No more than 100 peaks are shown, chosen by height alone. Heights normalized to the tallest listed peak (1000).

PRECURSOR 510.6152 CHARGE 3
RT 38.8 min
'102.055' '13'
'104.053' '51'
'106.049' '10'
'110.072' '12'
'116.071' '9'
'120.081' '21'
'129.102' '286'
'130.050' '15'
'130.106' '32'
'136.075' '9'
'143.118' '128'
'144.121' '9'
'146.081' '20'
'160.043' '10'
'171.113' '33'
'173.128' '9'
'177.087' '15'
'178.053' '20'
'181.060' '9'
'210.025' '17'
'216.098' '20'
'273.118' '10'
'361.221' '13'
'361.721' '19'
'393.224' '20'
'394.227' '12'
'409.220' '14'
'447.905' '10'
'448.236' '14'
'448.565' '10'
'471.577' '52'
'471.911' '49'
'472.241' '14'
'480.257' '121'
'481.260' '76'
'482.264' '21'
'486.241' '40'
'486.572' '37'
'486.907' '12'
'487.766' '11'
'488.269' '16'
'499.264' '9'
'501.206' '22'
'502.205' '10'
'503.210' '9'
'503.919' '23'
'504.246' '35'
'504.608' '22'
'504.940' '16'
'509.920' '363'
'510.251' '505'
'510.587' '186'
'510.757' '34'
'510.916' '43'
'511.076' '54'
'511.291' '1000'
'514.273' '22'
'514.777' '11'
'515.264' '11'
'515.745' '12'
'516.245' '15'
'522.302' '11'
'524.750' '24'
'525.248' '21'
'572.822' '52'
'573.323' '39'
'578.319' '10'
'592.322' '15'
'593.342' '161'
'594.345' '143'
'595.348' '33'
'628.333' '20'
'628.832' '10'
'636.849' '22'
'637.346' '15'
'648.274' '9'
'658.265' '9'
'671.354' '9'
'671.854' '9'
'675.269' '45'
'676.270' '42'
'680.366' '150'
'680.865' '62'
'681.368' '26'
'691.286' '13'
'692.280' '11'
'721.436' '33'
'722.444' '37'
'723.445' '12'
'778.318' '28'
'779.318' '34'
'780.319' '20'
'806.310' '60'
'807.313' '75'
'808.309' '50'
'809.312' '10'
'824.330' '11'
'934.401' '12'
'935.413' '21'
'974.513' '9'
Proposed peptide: GLSQGLVDREKGLSA [secure]
PTMs: none; Chemical formula: C64H112N20O23; Mass error: +1.9 ppm; Intensity explained: 14%; Backbone bonds with an ion: 6 of 14; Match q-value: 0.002; Stretches of unproven order: G1-L2, G5-L6, V7-K11, G12-L13, S14-A15
Annotation: y13²⁺ (680.366), a2 (143.118), y13²⁺ iso1 (680.865), y11²⁺ (572.822), y11²⁺ iso1 (573.323), b2 (171.113), y13²⁺ iso2 (681.368), parent-H2O³⁺ (504.608), y12²⁺ (636.849), y12-NH3²⁺ (628.333), parent-H2O³⁺ iso1 (504.940), y2 (177.087), b11²⁺ (592.322), y12²⁺ iso1 (637.346), Imm-E (102.055), y9²⁺ (487.766), y12-NH3²⁺ iso1 (628.832), int. SQG (273.118), y13-H2O²⁺ (671.354), y13-H2O²⁺ iso1 (671.854), a2 iso1 (144.121), y9 (974.513)
Probably mixed in: DNRDSSMKLSFRA (3+, m/z 509.58): y3 (393.224), y4 (480.257), b4 (501.206), y5 (593.342), b6 (675.269), y6 (721.436), b7 (806.310), b8 (934.401)

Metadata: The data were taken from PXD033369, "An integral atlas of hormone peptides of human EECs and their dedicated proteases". The analysed material came from Homo sapiens. Lysates: urea lysis, methanol/chloroform peptide extraction; supernatants acidified. Reduction/alkylation, Oasis HLB SPE. Nano-LC C18 (Poroshell 50 cm), 95 min gradient, Orbitrap Exploris 480 DDA, stepped HCD. Conditions of this sample: genotype: wild type. These are peptides measured without any protease digest. Tandem mass spectra were obtained on Orbitrap Exploris 480.